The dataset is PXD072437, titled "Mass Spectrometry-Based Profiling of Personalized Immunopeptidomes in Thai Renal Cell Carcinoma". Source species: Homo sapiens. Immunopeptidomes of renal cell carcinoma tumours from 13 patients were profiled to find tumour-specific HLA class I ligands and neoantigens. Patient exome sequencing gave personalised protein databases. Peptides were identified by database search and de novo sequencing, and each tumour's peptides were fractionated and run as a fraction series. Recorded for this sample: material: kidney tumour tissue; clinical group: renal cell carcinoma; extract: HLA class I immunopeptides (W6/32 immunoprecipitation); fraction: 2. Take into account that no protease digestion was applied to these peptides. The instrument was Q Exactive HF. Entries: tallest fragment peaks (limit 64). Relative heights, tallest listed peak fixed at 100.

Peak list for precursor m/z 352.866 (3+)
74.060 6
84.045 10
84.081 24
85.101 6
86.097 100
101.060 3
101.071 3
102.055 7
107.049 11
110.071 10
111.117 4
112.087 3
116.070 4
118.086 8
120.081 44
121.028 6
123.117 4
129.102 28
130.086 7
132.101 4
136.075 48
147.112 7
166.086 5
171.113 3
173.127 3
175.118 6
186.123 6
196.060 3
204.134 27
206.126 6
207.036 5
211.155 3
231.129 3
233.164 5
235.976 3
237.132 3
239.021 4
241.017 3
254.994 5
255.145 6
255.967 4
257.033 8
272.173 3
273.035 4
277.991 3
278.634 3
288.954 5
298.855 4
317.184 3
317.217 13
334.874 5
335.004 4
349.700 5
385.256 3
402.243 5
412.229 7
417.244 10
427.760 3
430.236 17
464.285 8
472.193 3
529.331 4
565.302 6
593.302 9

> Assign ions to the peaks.
74.060	y1++
84.081	immonium K-NH3
86.097	immonium L/I
112.087	immonium R-NH3
120.081	b2-NH3++
129.102	y1-H2O+
130.086	y1-NH3+
136.075	immonium Y
147.112	y1+
171.113	int(LG)
186.123	y2-H2O+
204.134	y2+
317.217	y3+
402.243	a4+
412.229	b4-H2O+
430.236	b4+
464.285	y4+
593.302	b5+

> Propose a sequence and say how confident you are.
RVSSYFLGK (confident)

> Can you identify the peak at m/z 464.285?
The peak at m/z 464.285 is y4+: the last 4 residues (FLGK), charge 1+.

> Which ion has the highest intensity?
Peak at m/z 86.097, assigned immonium L/I: the immonium ion of leucine or isoleucine.

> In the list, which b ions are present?
b4 and b5.